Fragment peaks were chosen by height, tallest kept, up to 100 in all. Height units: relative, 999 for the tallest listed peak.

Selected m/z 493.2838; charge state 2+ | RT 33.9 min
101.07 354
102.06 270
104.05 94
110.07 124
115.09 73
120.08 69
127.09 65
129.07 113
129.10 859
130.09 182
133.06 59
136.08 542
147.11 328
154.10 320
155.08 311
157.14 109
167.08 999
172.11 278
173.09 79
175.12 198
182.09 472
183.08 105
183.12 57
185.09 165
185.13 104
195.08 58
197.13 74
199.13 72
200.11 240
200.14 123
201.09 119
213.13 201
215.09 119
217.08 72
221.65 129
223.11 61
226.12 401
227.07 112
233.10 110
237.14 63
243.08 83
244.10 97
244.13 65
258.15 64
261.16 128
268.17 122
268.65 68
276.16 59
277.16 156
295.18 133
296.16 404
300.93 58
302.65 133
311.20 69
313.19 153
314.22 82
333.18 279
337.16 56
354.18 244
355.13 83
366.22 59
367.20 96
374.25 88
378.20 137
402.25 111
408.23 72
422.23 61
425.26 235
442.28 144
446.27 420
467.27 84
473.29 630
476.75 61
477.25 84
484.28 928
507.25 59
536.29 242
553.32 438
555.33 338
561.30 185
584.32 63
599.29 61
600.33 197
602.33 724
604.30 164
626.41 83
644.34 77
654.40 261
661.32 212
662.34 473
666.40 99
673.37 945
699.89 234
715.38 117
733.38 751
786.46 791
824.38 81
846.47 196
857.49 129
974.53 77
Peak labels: 175.12 y_1 +R | 402.25 y_3 +NL | 473.29 y_4 +A | 602.33 y_5 +E | 673.37 y_6 +A | 786.46 y_7 +L | 857.49 y_8 +A | 200.11 b_2 +QA | 313.19 b_3 +L | 584.32 y_5-H2O | 182.09 b_2-H2O | 183.08 b_2-NH3 | 295.18 b_3-H2O | 296.16 b_3-NH3 | 366.22 b_4-H2O | 367.20 b_4-NH3 | 101.07 a_1 | 172.11 a_2 | 484.28 precursor-H2O^2+ | 102.06 Imm-E
Rank 1: QALAEANLR (confidence 99%)
Chemical formula: C41H72N14O14; Calculated monoisotopic mass: 984.5352 Da; Share of listed intensity explained: 34%; Backbone bonds with an ion: 7 of 8; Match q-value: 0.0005; Neutral mass: 984.553 Da; Stretches of unproven order: N7-L8

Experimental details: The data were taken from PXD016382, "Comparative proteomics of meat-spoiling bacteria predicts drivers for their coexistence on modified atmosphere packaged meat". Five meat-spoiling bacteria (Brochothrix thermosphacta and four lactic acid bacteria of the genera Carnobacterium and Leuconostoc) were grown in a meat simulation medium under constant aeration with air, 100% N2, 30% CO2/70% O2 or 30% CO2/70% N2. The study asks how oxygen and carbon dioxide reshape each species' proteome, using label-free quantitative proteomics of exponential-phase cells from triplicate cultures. Experimental condition: material: bacterial cells; medium: meat simulation medium; time: exponential growth phase. Digestion: trypsin. The measurements used Q Exactive HF-X as the mass spectrometer and HCD for fragmentation.